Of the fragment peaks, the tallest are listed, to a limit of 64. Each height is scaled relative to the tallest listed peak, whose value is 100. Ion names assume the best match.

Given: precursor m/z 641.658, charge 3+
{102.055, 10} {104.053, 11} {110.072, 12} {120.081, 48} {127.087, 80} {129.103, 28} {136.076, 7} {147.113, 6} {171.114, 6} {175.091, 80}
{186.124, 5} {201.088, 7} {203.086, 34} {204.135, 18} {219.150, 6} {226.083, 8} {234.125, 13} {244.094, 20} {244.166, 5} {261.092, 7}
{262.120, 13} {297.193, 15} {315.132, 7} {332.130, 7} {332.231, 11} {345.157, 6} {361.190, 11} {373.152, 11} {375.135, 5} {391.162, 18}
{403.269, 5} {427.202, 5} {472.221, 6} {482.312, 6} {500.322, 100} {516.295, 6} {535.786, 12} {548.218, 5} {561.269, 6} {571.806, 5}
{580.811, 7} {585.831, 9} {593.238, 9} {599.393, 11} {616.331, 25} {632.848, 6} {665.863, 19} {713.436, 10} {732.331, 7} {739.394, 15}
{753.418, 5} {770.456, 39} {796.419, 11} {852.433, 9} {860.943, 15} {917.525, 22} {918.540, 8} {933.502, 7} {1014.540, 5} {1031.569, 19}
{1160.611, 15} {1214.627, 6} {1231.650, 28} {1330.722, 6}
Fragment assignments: 147.113 = y1 +K, 204.135 = y2 +G, 332.231 = y3 +K, 403.269 = y4 +A, 500.322 = y5 +P, 599.393 = y6 +V, 713.436 = y7 +N, 770.456 = y8 +G, 917.525 = y9 +F, 1031.569 = y10 +N, 1160.611 = y11 +E, 580.811 = y11++, 1231.650 = y12 +A, 616.331 = y12++, 1330.722 = y13 +V, 665.863 = y13++, 739.394 = y14++ +F, 796.419 = y15++ +N, 860.943 = y16++ +E, 203.086 = b2 +AM, 332.130 = b3 +E, 593.238 = b5 +NF, 129.103 = y1-H2O, 186.124 = y2-H2O, 1014.540 = y10-NH3, 571.806 = y11-H2O++, 1214.627 = y12-NH3, 852.433 = y16-NH3++, 175.091 = a2, 171.114 = internal VA, 201.088 = internal AE, 226.083 = internal EN-H2O, 234.125 = internal NF-CO, 244.094 = internal EN, 261.092 = internal ME, 262.120 = internal NF, 297.193 = internal PAK, 315.132 = internal AEN, 361.190 = internal NFV, 373.152 = internal ENF-H2O, 375.135 = internal MEN, 391.162 = internal ENF, 102.055 = imm. E, 104.053 = imm. M, 120.081 = imm. F
Call: AMENFVAENFGNVPAKGK 99%
Modified residues: none | Monoisotopic mass: 1921.9356 Da | Intensity explained: 79% | Cleavages seen: 16 of 17 | Species: Nitratidesulfovibrio vulgaris | Measured neutral mass: 1921.952 Da

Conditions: The study covers Nitratidesulfovibrio vulgaris str. Hildenborough and Methanococcus maripaludis S2. Digestion: trypsin. Which instrument and fragmentation? Orbitrap Exploris 480 and HCD.